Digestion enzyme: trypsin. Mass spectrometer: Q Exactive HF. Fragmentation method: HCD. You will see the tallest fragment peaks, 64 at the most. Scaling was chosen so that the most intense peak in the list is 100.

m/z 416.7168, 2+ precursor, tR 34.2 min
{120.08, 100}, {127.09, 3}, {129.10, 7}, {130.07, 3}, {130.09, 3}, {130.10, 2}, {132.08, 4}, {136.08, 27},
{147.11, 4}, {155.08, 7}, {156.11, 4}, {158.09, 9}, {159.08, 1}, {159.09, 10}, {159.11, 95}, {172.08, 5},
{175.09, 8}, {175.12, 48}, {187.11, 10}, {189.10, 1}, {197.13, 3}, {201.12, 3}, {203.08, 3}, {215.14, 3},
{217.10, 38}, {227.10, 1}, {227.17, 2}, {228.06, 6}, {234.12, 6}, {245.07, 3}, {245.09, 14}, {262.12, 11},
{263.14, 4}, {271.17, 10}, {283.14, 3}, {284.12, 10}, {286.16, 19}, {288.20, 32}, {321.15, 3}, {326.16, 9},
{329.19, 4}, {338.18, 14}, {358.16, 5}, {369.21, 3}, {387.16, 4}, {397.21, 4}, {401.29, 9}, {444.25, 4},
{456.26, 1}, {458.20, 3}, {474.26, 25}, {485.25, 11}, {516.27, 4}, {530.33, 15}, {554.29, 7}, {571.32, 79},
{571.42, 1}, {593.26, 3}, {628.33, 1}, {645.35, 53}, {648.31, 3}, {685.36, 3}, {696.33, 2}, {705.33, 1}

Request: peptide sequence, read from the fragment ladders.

Neutral precursor mass: 831.419 Da, from m/z 416.7168 at charge 2+.

y ions read from the C-terminal end; the starting point is water plus a proton (19.018):
y1 175.12: +156.10 = R
y2 288.20: +113.08 = L/I
y ion 474.26: +186.06 = a gap, perhaps W, or A + D, or E + G
y ion 571.32: +97.06 = P
y ion 685.36: +114.04 = N
Last y ion to whole peptide (MH+): 147.07 = F

These singly charged ions give only part of the sequence: FNP[gap 186.06]LR. I and L are not distinguished.

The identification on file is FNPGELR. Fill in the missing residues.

GE weighs 186.064, for the gap of 186.06.
Calculated mass 831.424 Da; observed 831.419 Da.

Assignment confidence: 0.99
Ion assignments: 175.12 y1, 288.20 y2, 474.26 y4, 571.32 y5, 286.16 y5(2+), 685.36 y6, 262.12 b2, 158.09 y1-NH3, 271.17 y2-NH3, 456.26 y4-H2O, 554.29 y5-NH3, 245.09 b2-NH3, 234.12 a2, 127.09 internal PG-CO, 155.08 internal PG, 284.12 internal PGE, 397.21 internal PGEL, 120.08 immonium F